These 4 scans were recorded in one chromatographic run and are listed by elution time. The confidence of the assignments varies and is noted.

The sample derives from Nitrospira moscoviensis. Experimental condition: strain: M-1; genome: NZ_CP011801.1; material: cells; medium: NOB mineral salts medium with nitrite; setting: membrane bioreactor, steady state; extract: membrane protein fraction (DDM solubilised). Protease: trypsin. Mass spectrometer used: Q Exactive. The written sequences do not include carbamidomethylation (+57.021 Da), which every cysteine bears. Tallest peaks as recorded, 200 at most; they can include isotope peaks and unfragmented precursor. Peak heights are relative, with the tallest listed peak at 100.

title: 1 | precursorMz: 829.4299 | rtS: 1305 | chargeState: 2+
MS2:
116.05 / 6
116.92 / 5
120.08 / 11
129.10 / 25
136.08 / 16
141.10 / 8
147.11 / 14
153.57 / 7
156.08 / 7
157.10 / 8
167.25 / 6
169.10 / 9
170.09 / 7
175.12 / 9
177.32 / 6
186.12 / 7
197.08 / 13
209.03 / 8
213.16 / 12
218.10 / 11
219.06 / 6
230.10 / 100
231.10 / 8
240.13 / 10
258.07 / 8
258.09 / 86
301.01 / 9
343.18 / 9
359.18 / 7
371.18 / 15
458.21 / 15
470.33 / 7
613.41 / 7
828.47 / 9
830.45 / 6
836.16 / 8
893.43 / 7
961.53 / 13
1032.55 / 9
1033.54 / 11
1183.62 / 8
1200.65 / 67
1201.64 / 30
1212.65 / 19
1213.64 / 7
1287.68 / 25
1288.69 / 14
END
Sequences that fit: unidentified
Measured neutral mass: 1656.845 Da

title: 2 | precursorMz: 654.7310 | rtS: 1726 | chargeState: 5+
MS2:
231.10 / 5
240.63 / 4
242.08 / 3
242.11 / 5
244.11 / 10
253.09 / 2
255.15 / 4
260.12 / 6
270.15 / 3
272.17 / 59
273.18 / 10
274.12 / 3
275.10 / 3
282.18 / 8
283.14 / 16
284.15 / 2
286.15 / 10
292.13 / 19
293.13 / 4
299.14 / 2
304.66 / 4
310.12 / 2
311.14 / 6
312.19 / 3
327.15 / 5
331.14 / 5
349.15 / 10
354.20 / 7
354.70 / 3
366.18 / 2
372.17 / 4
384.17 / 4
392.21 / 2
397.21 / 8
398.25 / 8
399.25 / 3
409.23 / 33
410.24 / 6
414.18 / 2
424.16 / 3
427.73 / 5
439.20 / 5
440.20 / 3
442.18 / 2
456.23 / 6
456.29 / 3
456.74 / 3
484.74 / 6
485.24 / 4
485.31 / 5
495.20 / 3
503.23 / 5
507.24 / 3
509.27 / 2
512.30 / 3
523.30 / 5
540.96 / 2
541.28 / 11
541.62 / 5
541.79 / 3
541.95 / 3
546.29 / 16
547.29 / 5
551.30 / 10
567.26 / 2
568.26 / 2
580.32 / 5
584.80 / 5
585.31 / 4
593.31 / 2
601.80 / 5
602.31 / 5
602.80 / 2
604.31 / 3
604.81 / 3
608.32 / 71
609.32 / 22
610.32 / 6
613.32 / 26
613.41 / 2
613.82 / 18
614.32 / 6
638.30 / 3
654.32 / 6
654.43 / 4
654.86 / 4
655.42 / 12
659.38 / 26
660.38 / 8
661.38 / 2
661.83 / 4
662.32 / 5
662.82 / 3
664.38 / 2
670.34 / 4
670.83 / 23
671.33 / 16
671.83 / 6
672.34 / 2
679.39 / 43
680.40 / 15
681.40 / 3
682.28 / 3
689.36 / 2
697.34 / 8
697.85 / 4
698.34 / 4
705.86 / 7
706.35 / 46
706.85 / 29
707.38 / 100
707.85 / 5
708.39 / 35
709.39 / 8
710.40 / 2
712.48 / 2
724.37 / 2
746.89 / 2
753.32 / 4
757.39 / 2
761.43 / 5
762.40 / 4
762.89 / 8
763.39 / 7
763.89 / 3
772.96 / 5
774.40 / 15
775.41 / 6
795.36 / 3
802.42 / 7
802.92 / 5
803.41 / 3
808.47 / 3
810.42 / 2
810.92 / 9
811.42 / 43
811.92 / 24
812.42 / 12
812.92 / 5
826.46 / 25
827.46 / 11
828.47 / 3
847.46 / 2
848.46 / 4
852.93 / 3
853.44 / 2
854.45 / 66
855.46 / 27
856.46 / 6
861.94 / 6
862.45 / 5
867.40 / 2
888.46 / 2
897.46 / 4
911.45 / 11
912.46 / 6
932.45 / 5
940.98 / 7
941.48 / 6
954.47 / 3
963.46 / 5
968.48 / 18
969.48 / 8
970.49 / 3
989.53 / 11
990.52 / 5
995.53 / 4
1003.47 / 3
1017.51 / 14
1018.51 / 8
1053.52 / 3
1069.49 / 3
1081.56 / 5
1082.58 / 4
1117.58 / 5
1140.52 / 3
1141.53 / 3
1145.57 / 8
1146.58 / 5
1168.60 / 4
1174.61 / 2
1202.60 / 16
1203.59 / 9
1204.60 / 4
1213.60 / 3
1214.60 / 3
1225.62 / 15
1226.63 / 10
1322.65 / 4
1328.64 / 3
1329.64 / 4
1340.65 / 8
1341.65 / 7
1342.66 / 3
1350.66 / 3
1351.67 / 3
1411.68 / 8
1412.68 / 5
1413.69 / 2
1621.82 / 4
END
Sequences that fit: no confident match
Measured neutral mass: 3268.619 Da

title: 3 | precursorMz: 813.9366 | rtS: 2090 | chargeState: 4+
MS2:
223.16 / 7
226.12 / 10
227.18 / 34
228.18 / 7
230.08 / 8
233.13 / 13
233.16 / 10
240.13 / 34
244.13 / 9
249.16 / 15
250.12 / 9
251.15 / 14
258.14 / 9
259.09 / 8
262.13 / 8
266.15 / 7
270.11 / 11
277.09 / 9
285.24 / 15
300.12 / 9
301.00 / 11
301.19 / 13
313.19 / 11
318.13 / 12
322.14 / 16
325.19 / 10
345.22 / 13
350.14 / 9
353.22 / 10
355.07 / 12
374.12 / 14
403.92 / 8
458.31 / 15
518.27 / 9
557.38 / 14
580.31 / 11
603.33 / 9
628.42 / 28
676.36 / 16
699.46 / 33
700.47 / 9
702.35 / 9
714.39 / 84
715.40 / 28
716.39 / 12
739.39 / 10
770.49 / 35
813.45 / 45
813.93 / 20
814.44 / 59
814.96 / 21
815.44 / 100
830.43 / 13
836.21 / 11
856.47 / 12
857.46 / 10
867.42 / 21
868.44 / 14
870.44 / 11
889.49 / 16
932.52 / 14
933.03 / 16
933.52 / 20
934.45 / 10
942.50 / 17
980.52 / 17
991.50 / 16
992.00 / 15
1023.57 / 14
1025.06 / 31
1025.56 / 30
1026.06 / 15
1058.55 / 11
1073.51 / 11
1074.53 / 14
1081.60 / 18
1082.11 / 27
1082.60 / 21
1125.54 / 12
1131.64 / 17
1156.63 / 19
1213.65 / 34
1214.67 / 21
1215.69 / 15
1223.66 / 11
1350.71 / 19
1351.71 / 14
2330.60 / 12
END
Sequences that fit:
* LLTGYADEEVLGQSLSLLHGPQTDRVAIEK (0.60)
Measured neutral mass: 3251.717 Da
Peak assignments: 227.18 -> b2 | 228.18 -> b2+i | 258.14 -> y2-H2O | 813.93 -> precursor⁴⁺ | 932.52 -> y17²⁺ | 933.03 -> y17²⁺+i | 1025.06 -> y19²⁺ | 1025.56 -> y19²⁺+i | 1026.06 -> y19²⁺+2i | 1073.51 -> b10-H2O | 1081.60 -> y20²⁺ | 1082.11 -> y20²⁺+i | 1082.60 -> y20²⁺+2i | 1156.63 -> y10 | 1213.65 -> y11 | 1350.71 -> y12 | 1351.71 -> y12+i

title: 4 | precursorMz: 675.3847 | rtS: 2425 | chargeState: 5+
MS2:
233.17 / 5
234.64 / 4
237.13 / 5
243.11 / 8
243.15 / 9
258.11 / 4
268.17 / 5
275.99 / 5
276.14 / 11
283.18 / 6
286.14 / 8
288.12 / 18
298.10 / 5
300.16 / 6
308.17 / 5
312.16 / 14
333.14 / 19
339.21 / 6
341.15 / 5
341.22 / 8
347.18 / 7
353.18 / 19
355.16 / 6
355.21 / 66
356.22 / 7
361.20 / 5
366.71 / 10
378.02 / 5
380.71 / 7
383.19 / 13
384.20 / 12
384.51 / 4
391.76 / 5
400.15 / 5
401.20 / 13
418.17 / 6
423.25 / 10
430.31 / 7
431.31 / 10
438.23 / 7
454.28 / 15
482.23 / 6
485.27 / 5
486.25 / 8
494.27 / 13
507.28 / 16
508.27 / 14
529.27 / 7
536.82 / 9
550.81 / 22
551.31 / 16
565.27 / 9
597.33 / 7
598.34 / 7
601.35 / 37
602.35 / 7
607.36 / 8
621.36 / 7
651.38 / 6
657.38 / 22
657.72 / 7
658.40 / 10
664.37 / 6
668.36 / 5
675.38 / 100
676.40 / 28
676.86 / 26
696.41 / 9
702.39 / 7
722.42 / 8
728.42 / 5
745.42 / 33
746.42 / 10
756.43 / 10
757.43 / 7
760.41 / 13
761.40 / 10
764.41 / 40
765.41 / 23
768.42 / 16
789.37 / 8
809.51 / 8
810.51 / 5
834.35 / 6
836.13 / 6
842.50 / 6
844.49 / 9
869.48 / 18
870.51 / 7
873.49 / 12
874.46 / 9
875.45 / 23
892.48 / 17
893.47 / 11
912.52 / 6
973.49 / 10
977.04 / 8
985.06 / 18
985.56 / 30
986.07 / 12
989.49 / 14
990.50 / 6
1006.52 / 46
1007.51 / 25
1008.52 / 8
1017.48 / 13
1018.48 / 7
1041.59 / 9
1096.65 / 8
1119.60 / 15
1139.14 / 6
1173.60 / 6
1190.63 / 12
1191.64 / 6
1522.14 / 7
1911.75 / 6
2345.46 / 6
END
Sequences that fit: no peptide assigned
Measured neutral mass: 3371.887 Da